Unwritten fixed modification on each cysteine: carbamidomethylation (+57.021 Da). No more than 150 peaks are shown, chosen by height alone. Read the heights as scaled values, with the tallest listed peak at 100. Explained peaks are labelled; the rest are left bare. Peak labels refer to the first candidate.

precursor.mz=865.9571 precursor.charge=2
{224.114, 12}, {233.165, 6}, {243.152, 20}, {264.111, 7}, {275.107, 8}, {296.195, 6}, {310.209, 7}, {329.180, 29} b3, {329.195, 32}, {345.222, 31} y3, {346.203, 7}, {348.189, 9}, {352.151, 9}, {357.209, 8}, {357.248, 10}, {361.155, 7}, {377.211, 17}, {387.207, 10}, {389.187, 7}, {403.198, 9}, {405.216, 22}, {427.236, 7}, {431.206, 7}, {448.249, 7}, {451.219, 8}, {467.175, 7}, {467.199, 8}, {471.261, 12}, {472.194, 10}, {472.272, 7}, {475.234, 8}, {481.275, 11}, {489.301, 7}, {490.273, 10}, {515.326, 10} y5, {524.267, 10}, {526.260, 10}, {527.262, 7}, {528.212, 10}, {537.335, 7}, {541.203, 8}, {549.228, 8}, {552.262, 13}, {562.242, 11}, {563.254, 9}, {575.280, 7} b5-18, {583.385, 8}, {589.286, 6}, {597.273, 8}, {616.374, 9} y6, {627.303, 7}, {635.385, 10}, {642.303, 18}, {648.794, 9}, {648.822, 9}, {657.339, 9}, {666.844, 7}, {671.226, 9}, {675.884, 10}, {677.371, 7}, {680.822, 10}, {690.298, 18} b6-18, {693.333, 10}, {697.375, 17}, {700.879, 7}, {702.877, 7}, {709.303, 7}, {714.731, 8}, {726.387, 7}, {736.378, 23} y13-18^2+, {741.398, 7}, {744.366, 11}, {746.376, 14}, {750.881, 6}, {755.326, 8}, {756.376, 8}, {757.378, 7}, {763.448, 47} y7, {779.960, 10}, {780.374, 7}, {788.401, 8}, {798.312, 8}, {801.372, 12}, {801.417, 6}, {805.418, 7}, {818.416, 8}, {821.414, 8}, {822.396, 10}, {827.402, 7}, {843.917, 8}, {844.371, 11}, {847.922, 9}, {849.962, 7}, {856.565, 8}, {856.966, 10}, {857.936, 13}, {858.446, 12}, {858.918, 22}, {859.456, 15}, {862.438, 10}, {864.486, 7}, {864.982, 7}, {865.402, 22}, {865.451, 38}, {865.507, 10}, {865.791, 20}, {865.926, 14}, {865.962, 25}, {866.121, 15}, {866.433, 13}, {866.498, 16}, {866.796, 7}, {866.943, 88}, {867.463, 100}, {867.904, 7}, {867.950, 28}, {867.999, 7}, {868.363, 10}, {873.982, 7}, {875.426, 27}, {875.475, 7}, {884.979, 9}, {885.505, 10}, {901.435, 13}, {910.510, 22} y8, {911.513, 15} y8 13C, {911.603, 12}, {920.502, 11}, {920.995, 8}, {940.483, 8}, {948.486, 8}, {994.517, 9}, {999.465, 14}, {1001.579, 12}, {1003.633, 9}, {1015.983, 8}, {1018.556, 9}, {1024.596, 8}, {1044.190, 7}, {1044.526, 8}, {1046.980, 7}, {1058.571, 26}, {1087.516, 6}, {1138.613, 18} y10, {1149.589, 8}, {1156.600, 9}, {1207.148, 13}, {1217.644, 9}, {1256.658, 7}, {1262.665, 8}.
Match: LQSYTDLFFTAVLGR, 0.99
Modified residues: none
Error: -2.5 ppm
Share of listed intensity explained: 12%
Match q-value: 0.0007
Neutral mass: 1729.900 Da

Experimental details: This sample is of Flavobacterium sp. F52 origin. enzyme=trypsin. The data come from Orbitrap Fusion.